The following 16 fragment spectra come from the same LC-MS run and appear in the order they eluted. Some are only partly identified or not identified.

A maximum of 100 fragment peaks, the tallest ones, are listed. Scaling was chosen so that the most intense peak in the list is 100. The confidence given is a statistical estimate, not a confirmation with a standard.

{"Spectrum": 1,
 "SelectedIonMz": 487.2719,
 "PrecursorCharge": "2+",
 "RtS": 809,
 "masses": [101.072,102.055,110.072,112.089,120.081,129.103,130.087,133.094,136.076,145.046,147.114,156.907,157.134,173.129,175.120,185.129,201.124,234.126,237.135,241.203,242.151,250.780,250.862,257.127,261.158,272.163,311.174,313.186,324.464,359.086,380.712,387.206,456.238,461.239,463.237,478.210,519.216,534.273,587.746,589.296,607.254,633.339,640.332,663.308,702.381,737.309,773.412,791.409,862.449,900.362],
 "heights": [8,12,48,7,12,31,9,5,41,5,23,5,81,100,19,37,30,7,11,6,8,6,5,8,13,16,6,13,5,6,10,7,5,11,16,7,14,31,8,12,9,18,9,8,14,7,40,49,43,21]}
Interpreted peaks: a2 at 173.129 | y7 at 773.412 | y1-H2O at 129.103 | b2 at 201.124 | y1 at 147.114 | b3 at 272.163 | y6 at 702.381 | y2 at 261.158 | internal AIQ at 313.186 | immonium E at 102.055 | y5 at 589.296 | y4 at 461.239 | y1-NH3 at 130.087 | immonium Q at 101.072 | y7++ at 387.206
Rank 1: SIAIQAENK [99%]

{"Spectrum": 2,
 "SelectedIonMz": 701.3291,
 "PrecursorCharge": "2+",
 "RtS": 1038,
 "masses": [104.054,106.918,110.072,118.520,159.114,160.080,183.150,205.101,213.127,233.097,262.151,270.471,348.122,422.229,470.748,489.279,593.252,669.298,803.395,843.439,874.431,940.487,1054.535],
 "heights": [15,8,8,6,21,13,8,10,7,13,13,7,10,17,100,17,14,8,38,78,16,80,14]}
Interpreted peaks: y9++ at 470.748 | y9 at 940.487 | y8 at 843.439 | y8++ at 422.229 | y5 at 489.279 | immonium M at 104.054 | y10 at 1054.535 | b2 at 233.097 | a2 at 205.101 | b3 at 348.122
Rank 1: MTDNPPQEGLSGR [90%]

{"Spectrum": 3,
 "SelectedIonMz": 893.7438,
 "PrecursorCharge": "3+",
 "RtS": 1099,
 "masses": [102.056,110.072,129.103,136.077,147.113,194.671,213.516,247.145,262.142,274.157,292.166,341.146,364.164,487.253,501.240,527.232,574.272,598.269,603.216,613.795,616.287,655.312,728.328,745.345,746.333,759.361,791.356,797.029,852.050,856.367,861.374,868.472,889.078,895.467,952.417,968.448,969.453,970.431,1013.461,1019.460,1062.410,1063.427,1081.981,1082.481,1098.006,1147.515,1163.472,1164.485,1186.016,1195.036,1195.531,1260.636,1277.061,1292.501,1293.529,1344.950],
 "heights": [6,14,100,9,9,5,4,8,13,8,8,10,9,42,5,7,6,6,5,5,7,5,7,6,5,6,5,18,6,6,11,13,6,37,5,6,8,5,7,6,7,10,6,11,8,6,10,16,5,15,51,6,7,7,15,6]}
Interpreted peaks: y1-H2O at 129.103 | y4 at 487.253 | immonium H at 110.072 | y2 at 262.142 | y10 at 1163.472 | internal PQD at 341.146 | immonium Y at 136.077 | y1 at 147.113 | y6-H2O++ at 364.164 | b2 at 292.166 | b2-H2O at 274.157 | y9 at 1062.410 | y11 at 1292.501 | y5 at 616.287 | immonium E at 102.056 | y6 at 745.345 | y20-NH3++ at 1186.016 | b5 at 655.312 | b4-NH3 at 501.240
Rank 1: KYPEHYAEQLKETSDDEEPQDK [90%]

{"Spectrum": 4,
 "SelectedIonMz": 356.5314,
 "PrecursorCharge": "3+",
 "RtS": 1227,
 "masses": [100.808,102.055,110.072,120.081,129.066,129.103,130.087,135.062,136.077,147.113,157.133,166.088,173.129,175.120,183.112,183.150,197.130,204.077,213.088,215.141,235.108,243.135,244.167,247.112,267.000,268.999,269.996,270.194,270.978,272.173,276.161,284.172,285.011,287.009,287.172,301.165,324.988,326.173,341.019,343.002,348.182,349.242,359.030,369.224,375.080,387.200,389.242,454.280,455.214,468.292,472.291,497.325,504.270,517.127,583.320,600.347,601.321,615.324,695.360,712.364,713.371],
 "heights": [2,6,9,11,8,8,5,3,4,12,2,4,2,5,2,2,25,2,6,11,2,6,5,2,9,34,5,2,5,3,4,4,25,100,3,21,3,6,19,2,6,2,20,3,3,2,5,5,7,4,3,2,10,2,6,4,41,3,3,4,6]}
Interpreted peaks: y1 at 147.113 | a2 at 215.141 | immonium H at 110.072 | y1-H2O at 129.103 | b2 at 243.135 | y5 at 583.320 | a1 at 102.055 | y1-NH3 at 130.087 | y4 at 454.280 | y2 at 284.172 | y6 at 712.364
Rank 1: EILEEGLHK [90%]

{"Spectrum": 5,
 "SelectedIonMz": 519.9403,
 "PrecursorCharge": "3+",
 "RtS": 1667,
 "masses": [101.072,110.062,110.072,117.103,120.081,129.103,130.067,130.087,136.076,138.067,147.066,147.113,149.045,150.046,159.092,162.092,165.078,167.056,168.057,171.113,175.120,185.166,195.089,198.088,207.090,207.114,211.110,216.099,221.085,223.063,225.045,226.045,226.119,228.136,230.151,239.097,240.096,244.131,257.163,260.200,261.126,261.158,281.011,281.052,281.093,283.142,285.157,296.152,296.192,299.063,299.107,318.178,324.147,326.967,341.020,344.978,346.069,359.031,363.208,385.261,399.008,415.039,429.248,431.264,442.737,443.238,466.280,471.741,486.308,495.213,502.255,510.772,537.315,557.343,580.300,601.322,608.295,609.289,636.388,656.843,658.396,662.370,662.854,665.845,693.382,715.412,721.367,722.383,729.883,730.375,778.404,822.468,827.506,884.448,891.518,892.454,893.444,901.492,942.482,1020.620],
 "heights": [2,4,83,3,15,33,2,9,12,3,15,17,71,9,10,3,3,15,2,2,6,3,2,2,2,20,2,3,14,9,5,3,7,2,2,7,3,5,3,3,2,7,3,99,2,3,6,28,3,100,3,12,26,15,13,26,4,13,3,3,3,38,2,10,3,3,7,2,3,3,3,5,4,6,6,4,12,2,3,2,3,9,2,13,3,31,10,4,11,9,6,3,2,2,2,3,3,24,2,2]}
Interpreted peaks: y11++ at 665.845 | y12++ at 729.883 | y12-NH3++ at 721.367 | y5 at 557.343 | y1 at 175.120 | y10++ at 601.322 | y3 at 385.261 | y4 at 486.308 | immonium Q at 101.072 | y11-H2O++ at 656.843 | b2-NH3 at 211.110 | b2 at 228.136
Rank 1: VQEDREMIATPIR [90%]

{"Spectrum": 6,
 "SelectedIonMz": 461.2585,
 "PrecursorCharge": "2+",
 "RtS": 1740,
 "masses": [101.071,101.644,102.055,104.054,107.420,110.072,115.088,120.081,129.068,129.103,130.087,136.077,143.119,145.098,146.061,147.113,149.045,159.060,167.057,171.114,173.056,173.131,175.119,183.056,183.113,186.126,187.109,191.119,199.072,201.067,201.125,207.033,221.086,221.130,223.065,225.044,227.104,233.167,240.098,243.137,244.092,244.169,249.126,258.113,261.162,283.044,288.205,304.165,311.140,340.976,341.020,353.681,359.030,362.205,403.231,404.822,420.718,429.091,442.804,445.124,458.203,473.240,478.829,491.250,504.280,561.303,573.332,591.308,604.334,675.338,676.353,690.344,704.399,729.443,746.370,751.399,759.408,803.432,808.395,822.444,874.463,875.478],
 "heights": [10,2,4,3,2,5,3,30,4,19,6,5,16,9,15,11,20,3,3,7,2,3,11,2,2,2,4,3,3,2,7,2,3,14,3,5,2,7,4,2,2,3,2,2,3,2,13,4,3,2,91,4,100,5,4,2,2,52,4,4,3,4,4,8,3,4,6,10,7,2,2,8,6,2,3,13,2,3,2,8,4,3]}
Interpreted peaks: immonium F at 120.081 | y1-H2O at 129.103 | a2 at 143.119 | y6 at 751.399 | y1 at 147.113 | immonium Q at 101.071 | y7 at 822.444 | y4 at 491.250 | y5 at 604.334 | b2 at 171.114 | y1-NH3 at 130.087 | y3 at 362.205 | immonium E at 102.055 | y4-H2O at 473.240
Rank 1: VAFLESQK [99%]
Looks chimeric with: TFEQALEEERK (3+), giving b2 at 249.126 | y4 at 561.303 | y5 at 690.344 | y6 at 803.432 | y7 at 874.463

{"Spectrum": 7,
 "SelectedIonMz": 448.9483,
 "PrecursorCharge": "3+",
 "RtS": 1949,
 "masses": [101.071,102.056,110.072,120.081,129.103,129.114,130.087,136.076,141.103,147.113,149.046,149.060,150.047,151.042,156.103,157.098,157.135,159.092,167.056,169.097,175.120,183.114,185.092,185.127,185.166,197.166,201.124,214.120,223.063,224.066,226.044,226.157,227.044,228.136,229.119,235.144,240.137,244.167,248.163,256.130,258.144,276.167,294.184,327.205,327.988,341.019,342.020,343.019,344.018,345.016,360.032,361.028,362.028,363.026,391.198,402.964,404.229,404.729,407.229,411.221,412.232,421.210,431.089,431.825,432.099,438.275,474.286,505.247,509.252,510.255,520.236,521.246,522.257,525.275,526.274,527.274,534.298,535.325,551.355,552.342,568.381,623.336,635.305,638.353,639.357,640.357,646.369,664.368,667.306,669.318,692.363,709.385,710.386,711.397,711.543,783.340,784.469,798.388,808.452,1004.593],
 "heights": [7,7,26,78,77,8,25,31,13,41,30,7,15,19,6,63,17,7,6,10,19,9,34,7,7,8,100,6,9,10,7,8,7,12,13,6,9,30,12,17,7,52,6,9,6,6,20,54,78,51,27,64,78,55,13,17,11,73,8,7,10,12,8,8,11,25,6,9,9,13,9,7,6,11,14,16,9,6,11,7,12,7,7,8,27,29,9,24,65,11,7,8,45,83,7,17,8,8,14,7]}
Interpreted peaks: y1-H2O at 129.103 | y1 at 147.113 | immonium Y at 136.076 | y2 at 244.167 | y1-NH3 at 130.087 | b4-NH3 at 438.275 | y5 at 664.368 | b5 at 568.381 | b5-NH3 at 551.355 | y3 at 407.229 | y2-H2O at 226.157 | immonium E at 102.056 | y4 at 535.325
Rank 1: KLVNLLEKYPK [90%]

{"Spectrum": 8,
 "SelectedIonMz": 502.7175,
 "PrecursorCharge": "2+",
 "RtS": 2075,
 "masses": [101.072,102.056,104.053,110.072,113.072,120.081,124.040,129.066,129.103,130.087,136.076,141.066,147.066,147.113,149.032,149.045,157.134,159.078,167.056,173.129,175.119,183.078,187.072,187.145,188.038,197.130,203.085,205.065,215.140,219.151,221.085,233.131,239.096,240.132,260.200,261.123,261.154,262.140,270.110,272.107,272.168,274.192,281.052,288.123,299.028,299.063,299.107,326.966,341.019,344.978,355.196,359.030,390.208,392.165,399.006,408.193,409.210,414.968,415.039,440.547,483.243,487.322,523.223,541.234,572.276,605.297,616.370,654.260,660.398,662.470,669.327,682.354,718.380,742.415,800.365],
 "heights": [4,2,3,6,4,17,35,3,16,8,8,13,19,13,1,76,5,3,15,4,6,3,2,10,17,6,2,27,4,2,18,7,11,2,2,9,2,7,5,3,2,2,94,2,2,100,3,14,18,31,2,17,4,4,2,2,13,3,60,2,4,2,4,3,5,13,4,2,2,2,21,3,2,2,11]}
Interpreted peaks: b2 at 205.065 | y5 at 669.327 | immonium F at 120.081 | y1-H2O at 129.103 | y3 at 409.210 | y1 at 147.113 | b2-CH4SO at 141.066 | y6 at 800.365 | immonium Y at 136.076 | y1-NH3 at 130.087 | y2 at 262.140 | y4 at 572.276 | b3-CH4SO at 272.107 | immonium M at 104.053
Rank 1: GM[Oxidation]MPYFDK [99%]

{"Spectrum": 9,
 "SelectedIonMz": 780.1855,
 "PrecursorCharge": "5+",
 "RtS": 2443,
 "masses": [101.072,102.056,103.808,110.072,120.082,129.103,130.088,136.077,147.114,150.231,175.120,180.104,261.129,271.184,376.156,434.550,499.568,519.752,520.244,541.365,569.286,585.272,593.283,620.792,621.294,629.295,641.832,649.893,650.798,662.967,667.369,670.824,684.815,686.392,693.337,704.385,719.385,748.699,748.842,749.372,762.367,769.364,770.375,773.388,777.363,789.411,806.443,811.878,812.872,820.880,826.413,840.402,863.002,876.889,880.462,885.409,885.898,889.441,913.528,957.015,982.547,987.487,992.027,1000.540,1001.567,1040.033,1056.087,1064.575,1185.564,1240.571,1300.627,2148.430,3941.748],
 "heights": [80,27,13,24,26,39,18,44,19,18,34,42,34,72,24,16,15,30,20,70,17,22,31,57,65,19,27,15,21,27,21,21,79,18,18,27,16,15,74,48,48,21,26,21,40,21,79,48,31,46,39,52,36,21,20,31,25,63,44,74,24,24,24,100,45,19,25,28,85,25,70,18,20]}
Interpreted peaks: y17++ at 1000.540 | immonium Q at 101.072 | b12++ at 684.815 | y13++ at 806.443 | b13++ at 748.842 | y16++ at 957.015 | y4++ at 271.184 | y4 at 541.365 | b11++ 13C at 621.294 | b11++ at 620.792 | b15-H2O++ at 811.878 | b15++ at 820.880 | y15++ at 913.528 | immonium Y at 136.077 | b14++ at 777.363 | b7 at 826.413 | y14++ at 863.002 | y1 at 175.120 | b16++ at 885.409 | b9++ at 519.752 | y18++ at 1064.575 | immonium E at 102.056 | b11 at 1240.571 | immonium H at 110.072 | y17-NH3++ at 992.027 | b10++ at 585.272 | b16-NH3++ at 876.889 | y17+++ at 667.369 | b13+++ at 499.568
Rank 1: [Gln->pyro-Glu]-QLQAQHHPDMAQQGSEQSSTLNQAYHTLKDPLRR [90%]

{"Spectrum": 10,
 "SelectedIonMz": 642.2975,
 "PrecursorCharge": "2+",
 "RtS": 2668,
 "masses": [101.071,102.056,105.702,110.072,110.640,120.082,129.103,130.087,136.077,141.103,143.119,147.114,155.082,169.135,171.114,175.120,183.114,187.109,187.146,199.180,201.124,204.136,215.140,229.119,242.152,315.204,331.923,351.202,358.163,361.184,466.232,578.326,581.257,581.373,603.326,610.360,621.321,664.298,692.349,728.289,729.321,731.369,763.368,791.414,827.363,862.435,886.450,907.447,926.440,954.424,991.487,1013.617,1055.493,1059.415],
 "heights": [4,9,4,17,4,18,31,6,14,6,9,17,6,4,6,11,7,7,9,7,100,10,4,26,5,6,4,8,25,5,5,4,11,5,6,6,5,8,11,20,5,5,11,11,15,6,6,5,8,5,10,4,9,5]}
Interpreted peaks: a2 at 201.124 | y1-H2O at 129.103 | b2 at 229.119 | b3 at 358.163 | y6 at 728.289 | immonium F at 120.082 | y1 at 147.114 | y7 at 827.363 | y7-CH4SO at 763.368 | y5 at 581.257 | y2 at 204.136 | immonium E at 102.056 | y8 at 926.440 | y6-CH4SO at 664.298 | y3 at 351.202 | y2-NH3 at 187.109 | y1-NH3 at 130.087 | y8-CH4SO at 862.435 | y4 at 466.232
Rank 1: DIEVVM[Oxidation]DDFGK [99%]

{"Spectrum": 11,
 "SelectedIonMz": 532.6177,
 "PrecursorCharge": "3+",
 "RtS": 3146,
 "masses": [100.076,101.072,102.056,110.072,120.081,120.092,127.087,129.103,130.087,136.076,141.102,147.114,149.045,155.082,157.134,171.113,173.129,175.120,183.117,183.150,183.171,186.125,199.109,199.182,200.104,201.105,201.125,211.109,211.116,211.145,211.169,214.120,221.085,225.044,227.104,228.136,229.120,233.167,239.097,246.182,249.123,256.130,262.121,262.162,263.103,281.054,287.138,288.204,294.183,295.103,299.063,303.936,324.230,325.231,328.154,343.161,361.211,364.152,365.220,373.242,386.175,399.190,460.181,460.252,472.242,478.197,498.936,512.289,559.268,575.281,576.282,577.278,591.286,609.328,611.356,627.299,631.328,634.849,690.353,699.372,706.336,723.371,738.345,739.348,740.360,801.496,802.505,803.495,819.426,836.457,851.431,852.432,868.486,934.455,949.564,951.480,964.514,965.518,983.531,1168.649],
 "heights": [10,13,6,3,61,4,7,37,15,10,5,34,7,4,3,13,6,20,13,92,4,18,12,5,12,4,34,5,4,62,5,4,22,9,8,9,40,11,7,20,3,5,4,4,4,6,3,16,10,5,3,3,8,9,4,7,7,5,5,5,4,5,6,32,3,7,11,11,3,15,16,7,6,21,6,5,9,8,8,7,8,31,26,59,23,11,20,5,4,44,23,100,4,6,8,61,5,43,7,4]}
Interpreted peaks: immonium F at 120.081 | y8-H2O at 965.518 | y1-H2O at 129.103 | y1 at 147.114 | y6-NH3 at 723.371 | y1-NH3 at 130.087 | a2 at 171.113 | b2 at 199.109 | y13+++ at 498.936 | y4 at 512.289 | y2 at 294.183 | y11++ at 634.849 | y8 at 983.531 | y12++ at 699.372 | y5 at 611.356 | immonium E at 102.056 | y3 at 365.220 | b3 at 328.154
Rank 1: TPETAIDKEVFAFK [99%]
Looks chimeric with: IDLNFTDVK (2+), giving b2 at 229.120 | y2 at 246.182 | y3 at 361.211 | y5 at 609.328 | y7 at 836.457 | y8 at 951.480

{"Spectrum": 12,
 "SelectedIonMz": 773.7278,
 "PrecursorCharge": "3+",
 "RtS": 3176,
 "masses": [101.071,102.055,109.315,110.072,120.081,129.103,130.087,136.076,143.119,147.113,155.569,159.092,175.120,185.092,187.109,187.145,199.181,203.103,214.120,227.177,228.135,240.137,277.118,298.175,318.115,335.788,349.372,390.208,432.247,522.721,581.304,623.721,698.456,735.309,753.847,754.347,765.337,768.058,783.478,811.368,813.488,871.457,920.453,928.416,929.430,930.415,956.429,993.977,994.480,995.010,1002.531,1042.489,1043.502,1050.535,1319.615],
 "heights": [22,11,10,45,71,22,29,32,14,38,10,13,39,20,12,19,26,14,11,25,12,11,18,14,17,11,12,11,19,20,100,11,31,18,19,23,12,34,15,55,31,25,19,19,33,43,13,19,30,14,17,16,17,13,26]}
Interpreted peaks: immonium F at 120.081 | b14++ at 811.368 | y1 at 175.120 | precursor-NH3+++ at 768.058 | y7 at 813.488 | y6 at 698.456 | y17-NH3++ 13C at 994.480 | y15++ at 871.457 | b13++ 13C at 754.347 | b2-H2O at 185.092 | y17-NH3++ at 993.977 | y16-NH3++ at 920.453 | b13++ at 753.847 | b3-H2O at 298.175 | b2 at 203.103 | y18-NH3++ at 1050.535 | y4-NH3++ at 228.135 | immonium E at 102.055
Rank 1: TTLFDGEEGRREDDLLPSLR [90%]

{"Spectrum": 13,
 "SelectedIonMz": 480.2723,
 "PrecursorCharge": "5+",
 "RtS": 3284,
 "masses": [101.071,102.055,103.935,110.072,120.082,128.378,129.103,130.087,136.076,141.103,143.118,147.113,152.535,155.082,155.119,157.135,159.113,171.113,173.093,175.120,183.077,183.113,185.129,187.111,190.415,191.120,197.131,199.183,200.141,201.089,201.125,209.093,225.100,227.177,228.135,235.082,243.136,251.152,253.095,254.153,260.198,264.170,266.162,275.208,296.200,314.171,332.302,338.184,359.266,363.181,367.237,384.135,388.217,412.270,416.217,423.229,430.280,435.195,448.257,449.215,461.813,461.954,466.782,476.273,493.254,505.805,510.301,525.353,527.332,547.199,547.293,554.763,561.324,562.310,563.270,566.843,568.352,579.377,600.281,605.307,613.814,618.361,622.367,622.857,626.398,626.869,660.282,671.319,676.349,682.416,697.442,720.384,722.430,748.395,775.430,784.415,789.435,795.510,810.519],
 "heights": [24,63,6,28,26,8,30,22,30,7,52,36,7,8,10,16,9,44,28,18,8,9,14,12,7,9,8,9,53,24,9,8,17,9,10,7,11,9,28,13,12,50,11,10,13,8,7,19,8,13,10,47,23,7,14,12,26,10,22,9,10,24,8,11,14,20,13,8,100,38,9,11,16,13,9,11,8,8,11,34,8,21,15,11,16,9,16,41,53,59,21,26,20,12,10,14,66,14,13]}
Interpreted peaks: immonium E at 102.055 | a2 at 200.141 | y1 at 147.113 | y1-H2O at 129.103 | immonium H at 110.072 | b7 at 720.384 | y1-NH3 at 130.087 | y11-NH3++ at 618.361 | y6 at 697.442 | y9++ at 505.805 | b4-H2O at 338.184 | y10-H2O++ at 561.324 | y5 at 626.398 | b5 at 493.254 | y7 at 810.519 | b2 at 228.135 | y2 at 275.208 | y11++ at 626.869 | y4 at 525.353 | y3 at 412.270
Rank 1: NIAGHNIPTLNLEAELATLHKK [99%]

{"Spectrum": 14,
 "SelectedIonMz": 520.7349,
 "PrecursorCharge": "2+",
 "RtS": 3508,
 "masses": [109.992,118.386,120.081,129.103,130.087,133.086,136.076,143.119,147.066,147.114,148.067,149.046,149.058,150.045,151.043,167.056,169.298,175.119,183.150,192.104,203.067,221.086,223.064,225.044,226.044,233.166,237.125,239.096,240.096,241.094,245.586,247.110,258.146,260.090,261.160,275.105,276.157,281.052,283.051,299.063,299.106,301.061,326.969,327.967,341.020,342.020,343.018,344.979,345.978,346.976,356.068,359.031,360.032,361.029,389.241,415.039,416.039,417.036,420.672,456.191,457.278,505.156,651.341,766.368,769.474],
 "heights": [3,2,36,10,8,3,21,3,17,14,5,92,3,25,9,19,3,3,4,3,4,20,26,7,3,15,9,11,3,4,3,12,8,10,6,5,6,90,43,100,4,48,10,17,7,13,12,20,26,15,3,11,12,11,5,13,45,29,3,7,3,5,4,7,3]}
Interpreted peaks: immonium F at 120.081 | immonium Y at 136.076 | y1 at 147.114 | a2 at 247.110 | y1-H2O at 129.103 | y1-NH3 at 130.087 | y2-H2O at 258.146 | y6 at 766.368 | y2 at 276.157 | b4 at 505.156 | b2 at 275.105 | y3 at 389.241 | y5 at 651.341
Rank 1: [Gln->pyro-Glu]-QYDDFLEK [90%]

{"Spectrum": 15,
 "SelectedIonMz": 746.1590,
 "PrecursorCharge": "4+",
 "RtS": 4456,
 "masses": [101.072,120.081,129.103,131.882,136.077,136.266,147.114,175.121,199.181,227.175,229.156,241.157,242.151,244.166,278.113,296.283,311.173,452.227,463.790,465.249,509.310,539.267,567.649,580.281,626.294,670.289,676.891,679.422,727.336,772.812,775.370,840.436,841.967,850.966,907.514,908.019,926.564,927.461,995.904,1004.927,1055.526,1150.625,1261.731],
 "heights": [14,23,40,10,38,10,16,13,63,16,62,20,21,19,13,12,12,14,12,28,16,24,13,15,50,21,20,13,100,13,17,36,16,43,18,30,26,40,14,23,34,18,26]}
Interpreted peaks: y6 at 727.336 | internal LL-CO at 199.181 | y5 at 626.294 | b16++ at 850.966 | y8 at 927.461 | immonium Y at 136.077 | y7 at 840.436 | y9 at 1055.526 | b17++ 13C at 908.019 | b9 at 926.564 | y4 at 539.267 | internal LQ at 242.151 | b13++ at 676.891 | b17++ at 907.514 | b16-H2O++ at 841.967 | internal LL at 227.175 | immonium Q at 101.072 | y3 at 452.227 | y1 at 175.121 | b16+++ at 567.649 | internal YN at 278.113 | b9++ at 463.790
Rank 1: LKKPTSASLPSLEYNALLQSLTSSYNR [90%]

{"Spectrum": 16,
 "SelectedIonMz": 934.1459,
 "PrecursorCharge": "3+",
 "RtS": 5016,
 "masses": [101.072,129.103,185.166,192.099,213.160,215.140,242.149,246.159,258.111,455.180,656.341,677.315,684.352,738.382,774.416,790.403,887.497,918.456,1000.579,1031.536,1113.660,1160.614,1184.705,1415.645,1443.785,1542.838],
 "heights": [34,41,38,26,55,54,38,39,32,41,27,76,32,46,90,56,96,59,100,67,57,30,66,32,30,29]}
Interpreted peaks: y6 at 677.315 | y9 at 1031.536 | y8 at 918.456 | y7 at 790.403 | a2 at 215.140 | y1-H2O at 129.103 | b4-H2O at 455.180 | immonium Q at 101.072 | b13 at 1415.645
Rank 1: ELDDIDESAKEIGILQLQIEQDTGK [60%]

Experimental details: The specimen is from Saccharomyces cerevisiae. Conditions of this sample: material: mitochondria; genotype: wild type; method: Orbitrap Exploris 480, DDA positive mode. Protein cleavage by trypsin. Which fragmentation method? HCD.